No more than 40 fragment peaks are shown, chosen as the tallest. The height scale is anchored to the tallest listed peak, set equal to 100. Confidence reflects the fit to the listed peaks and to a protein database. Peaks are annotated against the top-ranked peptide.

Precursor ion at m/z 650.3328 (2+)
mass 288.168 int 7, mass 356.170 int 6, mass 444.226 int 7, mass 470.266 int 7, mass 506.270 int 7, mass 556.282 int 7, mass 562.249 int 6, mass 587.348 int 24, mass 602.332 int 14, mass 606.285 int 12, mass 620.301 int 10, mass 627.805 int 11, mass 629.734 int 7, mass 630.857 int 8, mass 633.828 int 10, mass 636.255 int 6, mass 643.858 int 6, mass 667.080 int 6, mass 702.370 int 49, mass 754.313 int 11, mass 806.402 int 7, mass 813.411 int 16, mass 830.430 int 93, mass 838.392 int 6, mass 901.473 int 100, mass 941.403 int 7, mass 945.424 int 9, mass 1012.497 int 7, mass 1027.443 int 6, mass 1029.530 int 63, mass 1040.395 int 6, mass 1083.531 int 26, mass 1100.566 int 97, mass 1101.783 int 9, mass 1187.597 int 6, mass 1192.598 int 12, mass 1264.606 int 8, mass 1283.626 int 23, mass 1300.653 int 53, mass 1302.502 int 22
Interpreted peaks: 587.348 -> y5, 702.370 -> y6 +D, 830.430 -> y7 +Q, 901.473 -> y8 +A, 1029.530 -> y9 +Q, 1100.566 -> y10 +A, 813.411 -> y7-NH3, 1012.497 -> y9-NH3, 506.270 -> y9-H2O++, 1083.531 -> y10-NH3
Putative peptide: AQAQAQDAELVR [0.99]
Error: -5.3 ppm; Explained intensity: 60%; Bonds covered: 6 of 11; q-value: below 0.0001; Taxon: Homo sapiens; Precursor neutral mass: 1298.651 Da; Order not shown by the fragments: A1-Q2, A8-R12

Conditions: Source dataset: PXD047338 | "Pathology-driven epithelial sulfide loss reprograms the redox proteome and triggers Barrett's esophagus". In terms of species, the sample is from Homo sapiens. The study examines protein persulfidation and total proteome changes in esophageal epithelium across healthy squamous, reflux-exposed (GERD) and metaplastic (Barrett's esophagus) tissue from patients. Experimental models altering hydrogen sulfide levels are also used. Experimental condition: material: esophageal biopsy. enzyme=trypsin. The spectra were recorded on timsTOF Pro 2.